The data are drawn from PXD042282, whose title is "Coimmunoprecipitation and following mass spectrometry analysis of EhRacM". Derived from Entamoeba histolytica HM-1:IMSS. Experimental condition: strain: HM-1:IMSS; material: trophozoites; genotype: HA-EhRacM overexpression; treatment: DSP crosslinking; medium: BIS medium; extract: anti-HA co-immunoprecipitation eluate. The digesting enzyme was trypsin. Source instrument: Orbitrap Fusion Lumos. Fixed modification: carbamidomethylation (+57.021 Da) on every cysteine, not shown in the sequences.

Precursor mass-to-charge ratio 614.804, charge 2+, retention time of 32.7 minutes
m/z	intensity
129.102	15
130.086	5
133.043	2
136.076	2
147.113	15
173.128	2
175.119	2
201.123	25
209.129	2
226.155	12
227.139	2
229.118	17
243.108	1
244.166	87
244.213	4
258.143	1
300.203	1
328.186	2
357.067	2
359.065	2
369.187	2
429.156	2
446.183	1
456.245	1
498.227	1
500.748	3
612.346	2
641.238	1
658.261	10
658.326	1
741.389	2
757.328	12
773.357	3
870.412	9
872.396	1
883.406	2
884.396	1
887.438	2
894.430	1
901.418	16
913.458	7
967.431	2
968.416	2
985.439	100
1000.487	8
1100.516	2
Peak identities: y1-18 (129.102), y1-17 (130.086), imm(C(cam)) (133.043), y1 (147.113), a2 (201.123), y2-18 (226.155), y2-17 (227.139), b2 (229.118), y2 (244.166), b3 (328.186), internal-RPD (369.187), internal-CER (446.183), y4 (456.245), internal-ERPD (498.227), y8(2+) (500.748), y5 (612.346), y6 (741.389), b6 (773.357), b7 (870.412), y7-18 (883.406), y7-17 (884.396), y7 (901.418), b8-18 (967.431), b8-17 (968.416), b8 (985.439), y8 (1000.487)
Putative peptide: DLVCERPDPK (99%)
Modifications: only the fixed ones; Elemental formula: C51H85N15O18S; Intensity explained: 85%; Backbone bonds with an ion: 8 of 9